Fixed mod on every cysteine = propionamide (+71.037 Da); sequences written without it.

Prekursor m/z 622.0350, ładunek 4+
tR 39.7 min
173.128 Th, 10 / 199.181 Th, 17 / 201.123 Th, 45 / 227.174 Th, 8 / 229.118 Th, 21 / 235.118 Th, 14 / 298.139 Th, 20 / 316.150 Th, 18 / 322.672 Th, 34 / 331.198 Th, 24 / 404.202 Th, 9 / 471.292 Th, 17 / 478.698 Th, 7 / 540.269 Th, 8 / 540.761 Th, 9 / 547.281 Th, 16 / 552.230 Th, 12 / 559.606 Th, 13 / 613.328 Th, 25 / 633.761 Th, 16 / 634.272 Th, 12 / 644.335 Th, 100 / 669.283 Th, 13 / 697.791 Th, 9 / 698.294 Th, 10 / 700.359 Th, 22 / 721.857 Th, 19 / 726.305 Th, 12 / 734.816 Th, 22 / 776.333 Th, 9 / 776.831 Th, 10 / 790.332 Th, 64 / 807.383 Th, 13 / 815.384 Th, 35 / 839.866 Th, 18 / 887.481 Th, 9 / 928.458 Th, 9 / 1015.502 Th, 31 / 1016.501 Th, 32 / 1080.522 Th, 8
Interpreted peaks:
y6	644.335
b13^2+	790.332
y6^2+	322.672
b14^2+	839.866
y5	547.281
b9^2+	633.761
b10^2+	669.283
b8^2+	552.230
b12^2+	726.305
b11^2+ iso1	698.294
b11^2+	697.791
y7^2+	404.202
b7^2+	478.698
Potential peptides: {"TREEECHFYAGGQVYPGEVSR": "99%"}
PTMs: only the fixed ones
Molecular formula: C107H157N31O36S
Calculated monoisotopic mass: 2484.1128 Da
Intensity explained: 40%
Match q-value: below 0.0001
From protein: Peroxiredoxin-4 (PRDX4, Q9BGI2)
Neutral mass: 2484.111 Da
Probable second peptide in the scan: DLSLDSPGQPSK (2+), giving b2 229.118, b3 316.150, y3 331.198, y6 613.328, y7 700.359, y8 815.384, y10 1015.502

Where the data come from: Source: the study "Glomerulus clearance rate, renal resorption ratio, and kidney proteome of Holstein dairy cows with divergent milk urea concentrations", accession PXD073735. Sampled organism(s): Bos taurus. Sample details: strain: German Holstein; material: kidney cortex and medulla; medium: total mixed ration, 15% crude protein. Digestion of the proteins employed trypsin. MS/MS acquired on Q Exactive HF.